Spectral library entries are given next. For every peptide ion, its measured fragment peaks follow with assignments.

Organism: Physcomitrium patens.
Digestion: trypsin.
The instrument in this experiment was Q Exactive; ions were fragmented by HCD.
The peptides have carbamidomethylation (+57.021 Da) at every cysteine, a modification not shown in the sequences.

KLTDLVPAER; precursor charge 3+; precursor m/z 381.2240
- 101.071 (rel. int. 7)
- 120.081 (rel. int. 13)
- 121.077 (rel. int. 10)
- 121.784 (rel. int. 5)
- 126.320 (rel. int. 5)
- 129.102 (rel. int. 12)
- 141.103 (rel. int. 6) <int. PA-CO>
- 150.183 (rel. int. 5)
- 159.112 (rel. int. 9)
- 169.097 (rel. int. 13) <int. PA>
- 175.119 (rel. int. 28) <y1>
- 187.107 (rel. int. 7)
- 187.144 (rel. int. 31) <int. LT-CO>
- 188.143 (rel. int. 23)
- 197.164 (rel. int. 11)
- 214.192 (rel. int. 6) <a2>
- 215.140 (rel. int. 9) <int. LT>
- 216.140 (rel. int. 10)
- 235.158 (rel. int. 7)
- 236.630 (rel. int. 37) <y4(2+)>
- 276.800 (rel. int. 5)
- 304.160 (rel. int. 8) <y2>
- 330.166 (rel. int. 8) <int. LTD>
- 362.881 (rel. int. 5)
- 369.474 (rel. int. 5)
- 375.198 (rel. int. 26) <y3>
- 376.206 (rel. int. 5)
- 387.594 (rel. int. 6)
- 452.374 (rel. int. 6)
- 455.226 (rel. int. 8) <y4-NH3>
- 458.262 (rel. int. 15) <b4>
- 472.252 (rel. int. 100) <y4>
- 571.343 (rel. int. 29) <b5>
- 1183.673 (rel. int. 7)
Reliability: almost certain